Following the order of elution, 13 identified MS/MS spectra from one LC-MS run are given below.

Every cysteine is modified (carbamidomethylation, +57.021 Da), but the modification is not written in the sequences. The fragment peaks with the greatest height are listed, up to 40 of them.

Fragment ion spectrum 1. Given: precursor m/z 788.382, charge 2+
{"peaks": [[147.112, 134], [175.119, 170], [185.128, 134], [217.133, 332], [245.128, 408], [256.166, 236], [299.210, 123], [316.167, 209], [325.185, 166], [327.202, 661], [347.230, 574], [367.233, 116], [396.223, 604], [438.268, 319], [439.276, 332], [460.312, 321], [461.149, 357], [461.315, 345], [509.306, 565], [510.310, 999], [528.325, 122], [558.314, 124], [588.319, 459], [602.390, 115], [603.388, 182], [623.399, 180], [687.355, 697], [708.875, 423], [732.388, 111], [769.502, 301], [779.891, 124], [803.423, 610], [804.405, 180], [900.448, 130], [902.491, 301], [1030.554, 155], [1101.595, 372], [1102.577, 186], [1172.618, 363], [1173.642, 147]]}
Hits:
1. SDEEVVLTDAEGRR | 0.90
Peak identities: 175.119 y1 | 588.319 y5 | 804.405 y7 | 558.314 y10++ | 687.355 y12++ | 461.149 b4 | 900.448 y8-NH3
Likely also present: GTPFAAQVAAEDAAKK, 2+, precursor 787.91. Ions: 147.112 y1 | 732.388 y7 | 803.423 y8 | 902.491 y9 | 1030.554 y10 | 1101.595 y11

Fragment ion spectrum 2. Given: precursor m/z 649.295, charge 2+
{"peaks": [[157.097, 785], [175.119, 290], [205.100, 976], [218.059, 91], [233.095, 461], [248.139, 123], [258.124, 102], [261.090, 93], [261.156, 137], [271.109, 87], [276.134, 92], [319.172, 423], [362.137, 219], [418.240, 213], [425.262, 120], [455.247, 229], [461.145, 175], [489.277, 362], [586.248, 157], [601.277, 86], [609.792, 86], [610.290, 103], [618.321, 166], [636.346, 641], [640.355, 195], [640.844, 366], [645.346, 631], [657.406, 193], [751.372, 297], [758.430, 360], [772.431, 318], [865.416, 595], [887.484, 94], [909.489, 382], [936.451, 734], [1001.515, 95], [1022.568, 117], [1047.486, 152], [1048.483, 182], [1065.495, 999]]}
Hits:
1. TMEANDFAVGSR | 0.99
Peak identities: 175.119 y1 | 319.172 y3 | 418.240 y4 | 489.277 y5 | 636.346 y6 | 751.372 y7 | 865.416 y8 | 936.451 y9 | 1065.495 y10 | 233.095 b2 | 362.137 b3 | 1047.486 y10-H2O | 205.100 a2 | 157.097 internal VG | 261.090 internal ME | 1048.483 y10-H2O isotope

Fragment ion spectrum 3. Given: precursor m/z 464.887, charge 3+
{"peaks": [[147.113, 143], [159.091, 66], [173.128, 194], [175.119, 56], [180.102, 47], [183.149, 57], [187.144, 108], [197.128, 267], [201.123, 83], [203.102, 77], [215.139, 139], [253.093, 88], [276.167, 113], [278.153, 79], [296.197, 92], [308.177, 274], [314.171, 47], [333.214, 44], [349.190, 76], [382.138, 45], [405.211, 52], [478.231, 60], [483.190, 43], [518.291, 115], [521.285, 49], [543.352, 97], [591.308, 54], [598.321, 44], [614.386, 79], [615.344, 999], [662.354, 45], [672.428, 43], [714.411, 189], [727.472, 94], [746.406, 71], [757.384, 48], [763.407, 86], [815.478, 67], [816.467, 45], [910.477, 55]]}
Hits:
1. TEDHFTALEAMK | 0.99
Peak identities: 147.113 y1 | 278.153 y2 | 349.190 y3 | 478.231 y4 | 591.308 y5 | 662.354 y6 | 763.407 y7 | 910.477 y8 | 483.190 b4 | 203.102 a2
Likely also present: LTVPLETR, 2+, precursor 464.78. Ions: 175.119 y1 | 215.139 b2 | 276.167 y2 | 405.211 y3 | 518.291 y4 | 615.344 y5 | 714.411 y6

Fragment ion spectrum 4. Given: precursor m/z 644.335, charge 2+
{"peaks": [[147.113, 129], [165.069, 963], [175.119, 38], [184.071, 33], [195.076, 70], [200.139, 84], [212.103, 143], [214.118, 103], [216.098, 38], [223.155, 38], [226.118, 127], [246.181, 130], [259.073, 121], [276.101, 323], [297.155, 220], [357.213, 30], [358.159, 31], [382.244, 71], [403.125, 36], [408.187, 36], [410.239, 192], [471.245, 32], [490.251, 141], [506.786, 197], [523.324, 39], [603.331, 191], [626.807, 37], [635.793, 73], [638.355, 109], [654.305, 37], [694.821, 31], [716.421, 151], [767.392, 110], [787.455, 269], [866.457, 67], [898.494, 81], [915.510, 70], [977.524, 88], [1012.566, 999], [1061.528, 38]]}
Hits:
1. M[+15.9949]QPQAIIDEVK | 0.99
Peak identities: 147.113 y1 | 246.181 y2 | 490.251 y4 | 603.331 y5 | 716.421 y6 | 787.455 y7 | 915.510 y8 | 1012.566 y9 | 506.786 y9++ | 276.101 b2 | 357.213 y3-H2O | 898.494 y8-NH3 | 212.103 b2-CH4SO | 259.073 b2-NH3 | 226.118 internal QP | 297.155 internal PQA | 358.159 internal IDE | 410.239 internal PQAI | 471.245 internal IIDE | 523.324 internal PQAII | 638.355 internal PQAIID

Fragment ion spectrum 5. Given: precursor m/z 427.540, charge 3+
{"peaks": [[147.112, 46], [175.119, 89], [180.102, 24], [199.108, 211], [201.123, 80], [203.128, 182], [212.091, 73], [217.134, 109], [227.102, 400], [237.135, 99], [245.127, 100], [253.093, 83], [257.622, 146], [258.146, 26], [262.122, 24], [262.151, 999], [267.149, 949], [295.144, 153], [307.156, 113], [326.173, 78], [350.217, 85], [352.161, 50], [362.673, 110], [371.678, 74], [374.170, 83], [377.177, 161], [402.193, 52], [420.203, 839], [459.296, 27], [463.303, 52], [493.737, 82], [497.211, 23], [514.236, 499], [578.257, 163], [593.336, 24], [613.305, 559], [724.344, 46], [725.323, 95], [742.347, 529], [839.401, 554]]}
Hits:
1. FFFPEVHDSR | 0.99
Peak identities: 175.119 y1 | 262.151 y2 | 377.177 y3 | 514.236 y4 | 257.622 y4++ | 613.305 y5 | 307.156 y5++ | 742.347 y6 | 371.678 y6++ | 839.401 y7 | 420.203 y7++ | 493.737 y8++ | 295.144 b2 | 245.127 y2-NH3 | 497.211 y4-NH3 | 725.323 y6-NH3 | 362.673 y6-H2O++ | 267.149 a2 | 199.108 internal PE-CO | 227.102 internal PE | 237.135 internal VH | 253.093 internal HD | 326.173 internal PEV | 352.161 internal VHD | 374.170 internal FPE | 578.257 internal PEVHD

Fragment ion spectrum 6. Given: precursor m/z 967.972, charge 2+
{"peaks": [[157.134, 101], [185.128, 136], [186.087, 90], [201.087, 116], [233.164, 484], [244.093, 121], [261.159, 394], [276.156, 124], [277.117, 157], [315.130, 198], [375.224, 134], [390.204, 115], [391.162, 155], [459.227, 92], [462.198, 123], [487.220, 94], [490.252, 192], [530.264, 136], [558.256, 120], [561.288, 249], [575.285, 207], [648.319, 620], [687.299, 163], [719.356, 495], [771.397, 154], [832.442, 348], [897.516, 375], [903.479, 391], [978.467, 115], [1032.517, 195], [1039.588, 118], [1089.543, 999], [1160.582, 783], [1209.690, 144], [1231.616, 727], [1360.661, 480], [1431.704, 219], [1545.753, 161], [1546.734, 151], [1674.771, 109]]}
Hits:
1. LFENAEAAGEALASADVEK | 0.99
Peak identities: 276.156 y2 | 375.224 y3 | 490.252 y4 | 561.288 y5 | 648.319 y6 | 719.356 y7 | 832.442 y8 | 903.479 y9 | 1032.517 y10 | 1089.543 y11 | 1160.582 y12 | 1231.616 y13 | 1360.661 y14 | 1431.704 y15 | 1545.753 y16 | 1674.771 y17 | 261.159 b2 | 390.204 b3 | 575.285 b5 | 487.220 b4-NH3 | 558.256 b5-NH3 | 687.299 b6-NH3 | 233.164 a2 | 157.134 internal AL-CO | 185.128 internal AL | 186.087 internal NA | 201.087 internal AE | 244.093 internal EN | 277.117 internal FE | 315.130 internal ENA | 391.162 internal FEN | 462.198 internal FENA

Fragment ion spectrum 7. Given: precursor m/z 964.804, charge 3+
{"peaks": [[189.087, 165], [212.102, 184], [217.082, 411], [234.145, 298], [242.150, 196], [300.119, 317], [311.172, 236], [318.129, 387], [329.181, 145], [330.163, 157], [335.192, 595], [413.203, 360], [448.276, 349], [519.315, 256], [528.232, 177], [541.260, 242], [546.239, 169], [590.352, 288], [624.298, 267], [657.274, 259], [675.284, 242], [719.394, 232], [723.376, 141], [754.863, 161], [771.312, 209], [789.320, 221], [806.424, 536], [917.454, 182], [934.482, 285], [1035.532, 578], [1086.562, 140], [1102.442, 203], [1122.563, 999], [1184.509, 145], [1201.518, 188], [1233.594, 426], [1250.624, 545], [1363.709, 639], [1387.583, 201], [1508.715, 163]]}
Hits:
1. SETLDENPSEVQTVLQSTQSEAALTSK | 0.99
Peak identities: 234.145 y2 | 335.192 y3 | 448.276 y4 | 519.315 y5 | 590.352 y6 | 719.394 y7 | 806.424 y8 | 934.482 y9 | 1035.532 y10 | 1122.563 y11 | 1250.624 y12 | 1363.709 y13 | 217.082 b2 | 318.129 b3 | 546.239 b5 | 675.284 b6 | 789.320 b7 | 1102.442 b10 | 1201.518 b11 | 917.454 y9-NH3 | 1233.594 y12-NH3 | 723.376 y14-NH3++ | 300.119 b3-H2O | 413.203 b4-H2O | 528.232 b5-H2O | 657.274 b6-H2O | 771.312 b7-H2O | 189.087 a2 | 212.102 internal NP | 242.150 internal LQ | 311.172 internal VQT-H2O | 329.181 internal VQT | 330.163 internal TLD | 541.260 internal PSEVQ

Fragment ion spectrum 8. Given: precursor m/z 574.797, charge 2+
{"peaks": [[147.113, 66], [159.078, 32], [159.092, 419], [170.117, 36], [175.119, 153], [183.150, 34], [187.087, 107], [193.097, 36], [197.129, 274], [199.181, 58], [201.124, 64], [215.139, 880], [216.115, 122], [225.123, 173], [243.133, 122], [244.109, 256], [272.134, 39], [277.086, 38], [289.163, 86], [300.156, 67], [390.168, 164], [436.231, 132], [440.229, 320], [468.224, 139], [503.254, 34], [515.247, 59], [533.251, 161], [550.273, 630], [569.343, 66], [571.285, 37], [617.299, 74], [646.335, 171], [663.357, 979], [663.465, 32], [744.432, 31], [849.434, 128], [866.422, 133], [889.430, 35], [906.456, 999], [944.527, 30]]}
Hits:
1. EIGWLNFNR | 0.99
Peak identities: 175.119 y1 | 289.163 y2 | 436.231 y3 | 550.273 y4 | 663.357 y5 | 849.434 y6 | 906.456 y7 | 243.133 b2 | 300.156 b3 | 272.134 y2-NH3 | 533.251 y4-NH3 | 646.335 y5-NH3 | 889.430 y7-NH3 | 225.123 b2-H2O | 468.224 b4-H2O | 215.139 a2 | 216.115 internal GW-CO | 244.109 internal GW | 159.092 imm. W
Likely also present: M[+15.9949]EIINLEGYIEQEK, 3+, precursor 575.62. Ions: 147.113 y1 | 277.086 b2 | 390.168 b3 | 503.254 b4 | 617.299 b5 | 866.422 y7

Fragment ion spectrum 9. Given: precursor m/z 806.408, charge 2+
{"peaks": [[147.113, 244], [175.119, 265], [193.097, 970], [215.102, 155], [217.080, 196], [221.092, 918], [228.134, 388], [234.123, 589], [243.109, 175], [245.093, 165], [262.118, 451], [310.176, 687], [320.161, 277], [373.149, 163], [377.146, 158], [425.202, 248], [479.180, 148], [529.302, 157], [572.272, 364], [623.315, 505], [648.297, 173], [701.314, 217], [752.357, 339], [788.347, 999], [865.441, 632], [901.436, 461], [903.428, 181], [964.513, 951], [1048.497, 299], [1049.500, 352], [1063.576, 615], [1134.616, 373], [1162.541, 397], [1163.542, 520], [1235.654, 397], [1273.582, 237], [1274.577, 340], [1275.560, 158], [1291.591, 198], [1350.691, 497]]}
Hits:
1. NFDTAVVLEGIYDR | 0.99
Peak identities: 175.119 y1 | 623.315 y5 | 752.357 y6 | 865.441 y7 | 964.513 y8 | 1063.576 y9 | 1134.616 y10 | 1235.654 y11 | 1350.691 y12 | 262.118 b2 | 377.146 b3 | 648.297 b6 | 245.093 b2-NH3 | 234.123 a2
Likely also present: GYVQNFISEFDYK, 2+, precursor 805.38. Ions: 147.113 y1 | 221.092 b2 | 310.176 y2 | 320.161 b3 | 425.202 y3 | 572.272 y4 | 701.314 y5 | 788.347 y6 | 901.436 y7 | 1048.497 y8 | 1162.541 y9

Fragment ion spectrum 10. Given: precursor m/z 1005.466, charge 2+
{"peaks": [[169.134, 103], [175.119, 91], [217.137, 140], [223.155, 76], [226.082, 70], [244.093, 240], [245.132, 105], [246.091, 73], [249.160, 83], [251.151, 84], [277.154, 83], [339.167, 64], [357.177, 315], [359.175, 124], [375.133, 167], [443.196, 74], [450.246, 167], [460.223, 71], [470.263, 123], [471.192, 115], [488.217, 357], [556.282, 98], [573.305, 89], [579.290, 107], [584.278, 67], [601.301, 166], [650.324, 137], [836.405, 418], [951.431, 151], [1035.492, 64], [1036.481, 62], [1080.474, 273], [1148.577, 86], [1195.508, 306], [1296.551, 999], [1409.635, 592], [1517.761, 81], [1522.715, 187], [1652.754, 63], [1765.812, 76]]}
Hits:
1. IMNELITDEDWAEFQR | 0.99
Peak identities: 175.119 y1 | 450.246 y3 | 579.290 y4 | 650.324 y5 | 836.405 y6 | 951.431 y7 | 1080.474 y8 | 1195.508 y9 | 1296.551 y10 | 1409.635 y11 | 1522.715 y12 | 1765.812 y14 | 245.132 b2 | 359.175 b3 | 488.217 b4 | 601.301 b5 | 471.192 b4-NH3 | 584.278 b5-NH3 | 217.137 a2 | 460.223 a4 | 573.305 a5 | 226.082 internal NE-H2O | 244.093 internal NE | 246.091 internal MN | 339.167 internal NEL-H2O | 357.177 internal NEL | 375.133 internal MNE | 470.263 internal NELI

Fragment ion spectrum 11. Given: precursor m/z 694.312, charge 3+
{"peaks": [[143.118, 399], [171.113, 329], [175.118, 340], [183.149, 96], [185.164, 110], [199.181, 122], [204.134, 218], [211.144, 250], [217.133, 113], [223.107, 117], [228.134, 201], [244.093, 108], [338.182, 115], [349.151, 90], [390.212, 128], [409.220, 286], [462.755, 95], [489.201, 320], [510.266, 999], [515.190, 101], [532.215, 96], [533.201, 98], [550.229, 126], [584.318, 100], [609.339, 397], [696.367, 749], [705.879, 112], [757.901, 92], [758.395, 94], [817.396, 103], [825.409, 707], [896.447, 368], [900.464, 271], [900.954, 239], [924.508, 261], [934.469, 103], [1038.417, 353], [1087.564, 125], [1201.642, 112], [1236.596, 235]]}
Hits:
1. YGQSNPFEDFAESVTAYR | 0.99
Peak identities: 175.118 y1 | 338.182 y2 | 409.220 y3 | 510.266 y4 | 609.339 y5 | 696.367 y6 | 825.409 y7 | 896.447 y8 | 349.151 b3 | 550.229 b5 | 1038.417 b9 | 532.215 b5-H2O | 533.201 b5-NH3 | 489.201 internal PFED

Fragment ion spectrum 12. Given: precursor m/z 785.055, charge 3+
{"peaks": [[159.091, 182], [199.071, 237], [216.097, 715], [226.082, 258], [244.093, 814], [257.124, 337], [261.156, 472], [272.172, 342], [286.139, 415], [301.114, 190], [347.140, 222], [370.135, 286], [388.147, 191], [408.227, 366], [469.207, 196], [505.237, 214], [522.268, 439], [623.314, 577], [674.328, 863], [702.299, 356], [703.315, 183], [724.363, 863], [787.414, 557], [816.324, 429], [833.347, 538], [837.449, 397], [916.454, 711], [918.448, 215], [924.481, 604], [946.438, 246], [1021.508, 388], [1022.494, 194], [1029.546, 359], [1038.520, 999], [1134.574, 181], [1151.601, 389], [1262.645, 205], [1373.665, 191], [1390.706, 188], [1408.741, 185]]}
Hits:
1. NEGSVTNMIQQLNSLTTNFNK | 0.99
Peak identities: 261.156 y2 | 408.227 y3 | 522.268 y4 | 623.314 y5 | 724.363 y6 | 837.449 y7 | 924.481 y8 | 1038.520 y9 | 1151.601 y10 | 244.093 b2 | 301.114 b3 | 388.147 b4 | 702.299 b7 | 833.347 b8 | 946.438 b9 | 505.237 y4-NH3 | 1021.508 y9-NH3 | 1134.574 y10-NH3 | 1262.645 y11-NH3 | 1390.706 y12-NH3 | 226.082 b2-H2O | 370.135 b4-H2O | 469.207 b5-H2O | 816.324 b8-NH3 | 216.097 a2 | 257.124 internal QQ | 347.140 internal TNM

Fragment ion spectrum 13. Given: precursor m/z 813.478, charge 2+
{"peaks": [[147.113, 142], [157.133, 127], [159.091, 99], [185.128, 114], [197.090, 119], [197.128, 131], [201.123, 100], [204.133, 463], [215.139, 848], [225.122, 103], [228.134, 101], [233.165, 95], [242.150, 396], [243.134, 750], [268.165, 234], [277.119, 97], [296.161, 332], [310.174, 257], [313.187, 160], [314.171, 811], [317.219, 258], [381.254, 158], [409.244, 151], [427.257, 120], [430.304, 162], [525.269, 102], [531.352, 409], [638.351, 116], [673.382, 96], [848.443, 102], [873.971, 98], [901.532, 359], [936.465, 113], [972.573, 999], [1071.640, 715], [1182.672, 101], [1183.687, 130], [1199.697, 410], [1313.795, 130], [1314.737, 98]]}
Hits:
1. ELALQVAEQLTLLGK | 0.99
Peak identities: 147.113 y1 | 204.133 y2 | 317.219 y3 | 430.304 y4 | 531.352 y5 | 901.532 y8 | 972.573 y9 | 1071.640 y10 | 1199.697 y11 | 243.134 b2 | 314.171 b3 | 427.257 b4 | 1182.672 y11-NH3 | 225.122 b2-H2O | 296.161 b3-H2O | 409.244 b4-H2O | 215.139 a2 | 157.133 internal LA-CO | 185.128 internal LA | 228.134 internal QV | 242.150 internal LQ | 313.187 internal ALQ

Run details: Whole cell extracts or sucrose-gradient fractions digested with LysC/trypsin (iST PreOmics kit); nano-LC C18 with DMSO/formic acid gradients; data-dependent positive mode on Q Exactive (HCD) or LTQ Orbitrap Velos (CID); MaxQuant label-free quantification. Recorded for this sample: organism: Bdellovibrio bacteriovorus; material: cells; extract: whole cell extract; method: Q Exactive, HCD, 120 min gradient. Protein digestion was performed with trypsin. Fragmented by HCD.